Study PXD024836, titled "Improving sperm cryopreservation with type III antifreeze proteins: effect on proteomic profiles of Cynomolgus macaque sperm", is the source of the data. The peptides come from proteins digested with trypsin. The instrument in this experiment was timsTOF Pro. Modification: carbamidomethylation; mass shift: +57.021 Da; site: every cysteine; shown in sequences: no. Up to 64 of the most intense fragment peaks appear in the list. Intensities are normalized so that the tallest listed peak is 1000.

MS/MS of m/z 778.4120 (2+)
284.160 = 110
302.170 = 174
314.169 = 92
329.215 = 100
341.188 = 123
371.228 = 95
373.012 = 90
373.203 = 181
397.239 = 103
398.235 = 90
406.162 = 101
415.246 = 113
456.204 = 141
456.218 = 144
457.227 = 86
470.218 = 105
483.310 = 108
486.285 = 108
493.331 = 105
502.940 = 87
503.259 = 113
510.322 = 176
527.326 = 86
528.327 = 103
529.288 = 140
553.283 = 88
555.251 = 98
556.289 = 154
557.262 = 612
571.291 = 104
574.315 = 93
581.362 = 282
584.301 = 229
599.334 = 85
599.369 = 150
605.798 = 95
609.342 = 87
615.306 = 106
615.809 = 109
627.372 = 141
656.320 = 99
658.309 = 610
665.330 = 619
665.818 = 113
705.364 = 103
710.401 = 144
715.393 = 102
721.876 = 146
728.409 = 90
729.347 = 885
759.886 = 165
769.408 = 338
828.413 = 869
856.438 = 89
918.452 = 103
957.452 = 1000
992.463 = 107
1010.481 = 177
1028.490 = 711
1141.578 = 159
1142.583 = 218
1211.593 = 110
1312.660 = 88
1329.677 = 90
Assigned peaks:
341.188,y(3)
456.218,y(4)
557.262,y(5)
658.309,y(6)
729.347,y(7)
828.413,y(8)
957.452,y(9)
1028.490,y(10)
1141.578,y(11)
571.291,y(11)^2
665.330,y(13)^2
721.876,y(14)^2
415.246,b(4)
528.327,b(5)
599.369,b(6)
728.409,b(7)
705.364,b(14)^2
470.218,y(9)-H2O^2
1010.481,y(10)-H2O
1211.593,y(12)-NH3
605.798,y(12)-H2O^2
656.320,y(13)-H2O^2
397.239,b(4)-H2O
510.322,b(5)-H2O
581.362,b(6)-H2O
710.401,b(7)-H2O
769.408,prec-H2O^2
284.160,internal LTS-H2O
302.170,internal LTS
314.169,internal LAE
373.203,internal TSLA
1142.583,y(11) M+1
Assignment: ILTSLAEVATTN(+0.98)GHK 98%
Chemical formula: C67H114N18O24 | Monoisotopic mass: 1554.8253 Da | Mass error: -10.2 ppm | Matched intensity: 72% | Bond coverage: 12 of 14 | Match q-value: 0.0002 | Neutral mass: 1554.809 Da | Order not fixed by the main ion series: T3-S4, G13-H14